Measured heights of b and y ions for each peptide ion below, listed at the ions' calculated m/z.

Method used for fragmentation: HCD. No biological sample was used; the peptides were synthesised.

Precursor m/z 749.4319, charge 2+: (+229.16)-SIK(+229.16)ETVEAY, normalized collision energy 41
182.0812 19 <y1>
253.1183 6 <y2>
317.2022 40 <b1>
430.2863 24 <b2>
458.7970 67 <b4^2>
509.3209 100 <b5^2>
558.8551 39 <b6^2>
623.3764 58 <b7^2>
658.8950 7 <b8^2>
787.5442 5 <b3>
916.5868 8 <b4>
1017.6345 6 <b5>
1068.5775 4 <y7>
1116.7029 2 <b6>
1181.6615 2 <y8>
1245.7455 1 <b7>

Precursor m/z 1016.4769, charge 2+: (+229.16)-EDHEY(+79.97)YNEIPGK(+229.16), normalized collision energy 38
359.2128 7 <b1>
376.2757 15 <y1>
433.2972 5 <y2>
474.2397 42 <b2>
530.3500 100 <y3>
611.2986 10 <b3>
630.7422 4 <b7^2>
643.4340 9 <y4>
695.2635 3 <b8^2>
740.3412 13 <b4>
772.4766 3 <y5>
886.5195 3 <y6>
983.3709 5 <b5>
1049.5829 2 <y7>
1146.4342 2 <b6>
1260.4772 2 <b7>
1389.5198 5 <b8>
1502.6039 2 <b9>

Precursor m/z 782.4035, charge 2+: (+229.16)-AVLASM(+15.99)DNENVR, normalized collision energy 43
175.1190 57 <y1>
274.1874 8 <y2>
301.2073 100 <b1>
388.2303 15 <y3>
400.2757 70 <b2>
447.1927 1 <y7^2>
513.3598 46 <b3>
517.2729 4 <y4>
584.3969 29 <b4>
631.3158 33 <y5>
671.4290 11 <b5>
746.3428 7 <y6>

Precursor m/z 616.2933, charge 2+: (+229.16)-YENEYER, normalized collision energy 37
175.1190 97 <y1>
304.1616 6 <y2>
393.2336 18 <b1>
467.2249 34 <y3>
522.2761 27 <b2>
596.2675 7 <y4>
636.3190 32 <b3>
710.3104 24 <y5>
765.3616 100 <b4>
839.3530 19 <y6>
928.4250 33 <b5>
1057.4675 37 <b6>

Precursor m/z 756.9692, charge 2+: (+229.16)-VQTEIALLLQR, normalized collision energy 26
175.1190 50 <y1>
329.2386 100 <b1>
416.2616 8 <y3>
457.2972 33 <b2>
529.3456 8 <y4>
558.3448 8 <b3>
642.4297 8 <y5>
687.3875 33 <b4>
713.4669 25 <y6>
800.4716 25 <b5>
826.5509 33 <y7>
871.5087 25 <b6>
955.5935 8 <y8>
984.5927 33 <b7>
1056.6411 25 <y9>
1097.6768 33 <b8>
1184.6997 75 <y10>
1210.7609 17 <b9>
1338.8195 25 <b10>

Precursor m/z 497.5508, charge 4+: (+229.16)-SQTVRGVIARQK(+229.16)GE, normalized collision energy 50
148.0604 39 <y1>
205.0819 13 <y2>
317.2022 72 <b1>
401.2426 27 <b5^2>
429.7534 45 <b6^2>
445.2608 100 <b2>
459.2719 9 <y6^2>
479.2876 56 <b7^2>
515.8140 19 <y7^2>
535.8296 32 <b8^2>
546.3085 82 <b3>
562.3398 40 <y3>
571.3481 22 <b9^2>
593.8589 34 <y9^2>
645.3769 20 <b4>
649.3987 13 <b10^2>
690.3984 36 <y4>
713.4280 20 <b11^2>
957.5679 8 <b7>

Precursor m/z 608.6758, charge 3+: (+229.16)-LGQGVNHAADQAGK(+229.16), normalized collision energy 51
343.2543 36 <b1>
376.2757 16 <y1>
400.2757 32 <b2>
433.2972 33 <y2>
468.2667 4 <b7^2>
504.3343 19 <y3>
528.3343 52 <b3>
585.3558 100 <b4>
632.3929 8 <y4>
684.4242 33 <b5>
747.4199 4 <y5>
798.4671 52 <b6>
818.4570 4 <y6>
889.4941 1 <y7>

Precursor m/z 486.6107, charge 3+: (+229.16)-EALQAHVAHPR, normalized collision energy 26
175.1190 18 <y1>
272.1717 24 <y2>
358.7012 48 <y6^2>
394.2197 9 <y7^2>
409.2306 21 <y3>
430.2499 6 <b2>
440.2479 91 <b6^2>
480.2677 100 <y4>
489.7821 52 <b7^2>
525.3007 24 <b8^2>
543.3340 18 <b3>
579.3362 76 <y5>
593.8301 12 <b9^2>
671.3926 24 <b4>
716.3951 21 <y6>
742.4297 64 <b5>
787.4322 9 <y7>

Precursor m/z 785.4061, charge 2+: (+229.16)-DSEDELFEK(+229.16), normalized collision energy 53
345.1971 93 <b1>
376.2757 21 <y1>
432.2292 25 <b2>
505.3183 6 <y2>
561.2718 27 <b3>
652.3867 2 <y3>
676.2987 100 <b4>
805.3413 18 <b5>
918.4254 2 <b6>